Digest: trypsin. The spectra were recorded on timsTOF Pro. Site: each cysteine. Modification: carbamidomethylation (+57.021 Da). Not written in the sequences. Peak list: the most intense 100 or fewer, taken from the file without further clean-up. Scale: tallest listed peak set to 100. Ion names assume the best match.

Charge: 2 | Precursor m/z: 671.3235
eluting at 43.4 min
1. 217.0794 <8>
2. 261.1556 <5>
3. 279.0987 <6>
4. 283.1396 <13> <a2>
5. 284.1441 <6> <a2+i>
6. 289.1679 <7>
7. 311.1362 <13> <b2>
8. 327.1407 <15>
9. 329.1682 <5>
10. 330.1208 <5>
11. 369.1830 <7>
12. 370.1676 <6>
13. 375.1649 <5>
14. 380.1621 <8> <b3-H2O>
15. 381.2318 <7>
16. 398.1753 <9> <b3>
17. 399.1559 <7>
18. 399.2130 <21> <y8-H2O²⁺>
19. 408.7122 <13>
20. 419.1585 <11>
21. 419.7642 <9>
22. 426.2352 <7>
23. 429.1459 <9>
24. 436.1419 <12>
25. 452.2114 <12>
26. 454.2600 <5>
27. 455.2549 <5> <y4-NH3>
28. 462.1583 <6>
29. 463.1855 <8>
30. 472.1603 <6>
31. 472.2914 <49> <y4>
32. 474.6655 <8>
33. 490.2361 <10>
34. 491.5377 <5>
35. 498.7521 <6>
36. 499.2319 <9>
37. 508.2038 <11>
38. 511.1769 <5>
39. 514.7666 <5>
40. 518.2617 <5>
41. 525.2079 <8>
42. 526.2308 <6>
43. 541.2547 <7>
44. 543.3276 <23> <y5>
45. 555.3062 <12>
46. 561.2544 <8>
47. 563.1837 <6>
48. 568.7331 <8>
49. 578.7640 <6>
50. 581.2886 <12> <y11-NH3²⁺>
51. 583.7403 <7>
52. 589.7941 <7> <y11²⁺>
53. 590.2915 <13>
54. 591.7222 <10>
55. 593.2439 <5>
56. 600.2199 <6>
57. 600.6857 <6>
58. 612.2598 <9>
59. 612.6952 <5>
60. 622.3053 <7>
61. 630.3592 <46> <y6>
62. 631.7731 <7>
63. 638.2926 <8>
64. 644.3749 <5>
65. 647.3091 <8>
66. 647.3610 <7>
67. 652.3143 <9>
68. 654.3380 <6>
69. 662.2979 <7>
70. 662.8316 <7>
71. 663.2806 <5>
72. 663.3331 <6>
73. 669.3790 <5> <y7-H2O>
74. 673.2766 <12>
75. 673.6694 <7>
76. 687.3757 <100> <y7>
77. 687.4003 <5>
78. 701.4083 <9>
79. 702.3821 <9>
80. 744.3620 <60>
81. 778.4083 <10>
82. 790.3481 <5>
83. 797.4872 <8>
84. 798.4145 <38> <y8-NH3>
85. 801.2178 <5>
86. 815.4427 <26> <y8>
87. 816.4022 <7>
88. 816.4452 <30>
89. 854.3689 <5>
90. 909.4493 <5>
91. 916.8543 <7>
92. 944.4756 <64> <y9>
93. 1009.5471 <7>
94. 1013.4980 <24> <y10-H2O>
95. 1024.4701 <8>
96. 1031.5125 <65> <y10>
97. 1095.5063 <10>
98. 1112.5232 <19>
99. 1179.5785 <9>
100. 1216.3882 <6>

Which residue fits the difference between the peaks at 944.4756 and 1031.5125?
Subtraction gives 87.0369, which matches the residue mass of serine (S) (87.0320).

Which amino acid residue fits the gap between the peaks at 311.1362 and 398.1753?
A gap of 87.0391 fits serine (S), residue mass 87.0320.

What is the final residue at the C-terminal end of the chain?
Arginine (R).

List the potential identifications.
YFSEQGSAPVTR - confident

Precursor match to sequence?
The calculated value is m/z 671.3253, and the resulting error is -2.7 ppm.

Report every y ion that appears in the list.
y4, y5, y6, y7, y8, y9, y10 and y11.